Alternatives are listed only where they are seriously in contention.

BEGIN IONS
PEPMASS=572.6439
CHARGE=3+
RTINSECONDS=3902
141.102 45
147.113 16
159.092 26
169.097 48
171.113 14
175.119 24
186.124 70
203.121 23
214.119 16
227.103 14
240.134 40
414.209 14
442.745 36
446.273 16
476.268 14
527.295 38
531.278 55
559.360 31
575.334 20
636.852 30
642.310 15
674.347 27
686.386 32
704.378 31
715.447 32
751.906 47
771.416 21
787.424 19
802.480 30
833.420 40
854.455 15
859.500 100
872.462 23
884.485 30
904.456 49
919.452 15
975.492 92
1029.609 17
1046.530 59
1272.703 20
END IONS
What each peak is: y(1) +K (147.113), y(11) (1272.703), y(11)++ (636.852), y(12)++ +V (686.386), y(13)++ +M (751.906), b(2) +NV (214.119), a(2) (186.124)
Suggested sequence: NVMVTN(deam)GFIRPEPLK [0.45]; or something unlisted [0.55]

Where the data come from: Sample source (organism): Moorella thermoacetica ATCC 39073. Recorded for this sample: strain: ATCC 39073. Cleavage enzyme: trypsin. Measured on Orbitrap Fusion Lumos (HCD).